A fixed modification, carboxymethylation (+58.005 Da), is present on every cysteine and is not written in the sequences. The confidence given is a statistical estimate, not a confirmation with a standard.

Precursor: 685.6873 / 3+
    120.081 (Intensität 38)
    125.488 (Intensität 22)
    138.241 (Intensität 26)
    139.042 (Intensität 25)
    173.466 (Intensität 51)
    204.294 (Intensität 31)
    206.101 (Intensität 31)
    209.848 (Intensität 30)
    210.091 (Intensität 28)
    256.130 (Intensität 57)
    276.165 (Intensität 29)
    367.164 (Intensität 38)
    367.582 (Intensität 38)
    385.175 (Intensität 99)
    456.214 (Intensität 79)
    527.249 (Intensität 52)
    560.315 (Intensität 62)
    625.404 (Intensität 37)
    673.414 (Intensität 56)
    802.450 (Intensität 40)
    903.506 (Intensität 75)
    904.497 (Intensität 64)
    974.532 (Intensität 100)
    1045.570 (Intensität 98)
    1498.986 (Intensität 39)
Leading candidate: (fo)-LNEAAAGLNQAATELVQASR, probability 40%
Precursor neutral mass: 2054.040 Da
Annotated peaks: y9 (974.532) | b3 (385.175) | y10 (1045.570) | b4 (456.214) | y8 (903.506) | y5 (560.315) | b2 (256.130) | y6 (673.414) | b5 (527.249) | y7 (802.450) | b3-H2O (367.164)

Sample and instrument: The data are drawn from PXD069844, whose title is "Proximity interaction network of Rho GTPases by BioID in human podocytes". The sample under study is from Homo sapiens. Conditions of this sample: material: immortalized podocytes, streptavidin pulldown; treatment: BioID bait Rac1; genotype: nucleotide-free mutant. Proteins were proteolysed with trypsin. The mass spectrometer used for acquisition was Orbitrap Fusion.